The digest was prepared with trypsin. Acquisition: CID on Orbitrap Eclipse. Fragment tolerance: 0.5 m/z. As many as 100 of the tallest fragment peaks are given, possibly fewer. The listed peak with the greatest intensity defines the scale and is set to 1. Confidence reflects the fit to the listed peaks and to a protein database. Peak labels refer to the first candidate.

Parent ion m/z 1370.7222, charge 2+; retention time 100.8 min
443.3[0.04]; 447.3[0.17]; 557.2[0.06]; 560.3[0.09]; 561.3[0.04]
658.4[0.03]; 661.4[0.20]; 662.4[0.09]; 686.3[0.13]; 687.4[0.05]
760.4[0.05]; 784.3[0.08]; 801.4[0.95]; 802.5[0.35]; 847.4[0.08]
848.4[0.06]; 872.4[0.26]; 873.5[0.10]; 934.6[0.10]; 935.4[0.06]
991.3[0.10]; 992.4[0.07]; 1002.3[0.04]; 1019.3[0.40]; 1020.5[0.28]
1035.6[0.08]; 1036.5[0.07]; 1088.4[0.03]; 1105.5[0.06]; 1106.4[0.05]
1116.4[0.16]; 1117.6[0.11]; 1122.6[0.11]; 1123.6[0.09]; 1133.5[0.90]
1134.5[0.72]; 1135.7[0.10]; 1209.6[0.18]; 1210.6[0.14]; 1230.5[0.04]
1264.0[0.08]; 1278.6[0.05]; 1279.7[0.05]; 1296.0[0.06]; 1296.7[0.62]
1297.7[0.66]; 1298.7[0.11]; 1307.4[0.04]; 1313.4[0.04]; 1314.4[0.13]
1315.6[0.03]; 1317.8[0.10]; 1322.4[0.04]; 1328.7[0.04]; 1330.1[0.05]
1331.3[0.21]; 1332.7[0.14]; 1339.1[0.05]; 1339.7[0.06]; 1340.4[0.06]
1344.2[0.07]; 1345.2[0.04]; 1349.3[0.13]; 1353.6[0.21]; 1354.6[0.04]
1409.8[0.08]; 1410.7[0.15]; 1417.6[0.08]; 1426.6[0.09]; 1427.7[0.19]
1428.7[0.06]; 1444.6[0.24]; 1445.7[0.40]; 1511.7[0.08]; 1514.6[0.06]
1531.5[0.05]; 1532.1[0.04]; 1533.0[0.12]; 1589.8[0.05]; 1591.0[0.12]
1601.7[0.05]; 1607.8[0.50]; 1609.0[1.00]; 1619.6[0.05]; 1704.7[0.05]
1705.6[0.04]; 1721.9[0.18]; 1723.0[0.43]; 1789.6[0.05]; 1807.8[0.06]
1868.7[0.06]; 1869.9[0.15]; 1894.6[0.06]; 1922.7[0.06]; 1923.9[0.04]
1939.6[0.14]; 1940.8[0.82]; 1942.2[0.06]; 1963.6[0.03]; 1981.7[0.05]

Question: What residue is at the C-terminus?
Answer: Lysine, i.e. K.

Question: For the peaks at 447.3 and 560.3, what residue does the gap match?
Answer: A difference of 113.0 is observed; it matches leucine or isoleucine (L/I), residue mass 113.1.

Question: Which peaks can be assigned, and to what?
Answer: 447.3 is y2; 560.3 is y3; 661.4 is y4; 760.4 is y5; 847.4 is y6; 934.6 is y7; 1035.6 is y8; 1122.6 is y9; 1209.6 is y10; 1296.7 is y11; 1409.8 is y12; 1607.8 is y14; 1721.9 is y15; 443.3 is b2; 557.2 is b3; 686.3 is b4; 801.4 is b5; 872.4 is b6; 1019.3 is b7; 1133.5 is b8; 1230.5 is b9; 1444.6 is b11; 1278.6 is y11-H2O; 1589.8 is y14-H2O; 784.3 is b5-NH3; 1002.3 is b7-NH3; 1116.4 is b8-NH3; 1426.6 is b11-H2O; 1427.7 is b11-NH3; 1514.6 is b12-NH3; 1601.7 is b13-NH3; 658.4 is a4; 991.3 is a7; 1105.5 is a8; 561.3 is y3 isotope; 662.4 is y4 isotope; 687.4 is b4 isotope; 802.5 is b5 isotope; 873.5 is b6 isotope; 935.4 is y7 isotope; 1117.6 is b8-NH3 isotope; 1123.6 is y9 isotope; 1134.5 is b8 isotope; 1210.6 is y10 isotope; 1428.7 is b11-NH3 isotope

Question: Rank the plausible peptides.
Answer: [TMT6plex]-VNNEDAFNPTISSSTSSVTIAK[TMT6plex] (very high, 99%)

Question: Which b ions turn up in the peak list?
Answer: b2, b3, b4, b5, b6, b7, b8, b9 and b11.

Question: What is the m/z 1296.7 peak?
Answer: That peak, m/z 1296.7, is y11: the last 11 residues (SSSTSSVTIAK), charge 1+.

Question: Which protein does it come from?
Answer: Epidermal growth factor receptor substrate 15 (Eps15, P42567), residues 735 to 756.

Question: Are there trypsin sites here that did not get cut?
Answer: No missed cleavages.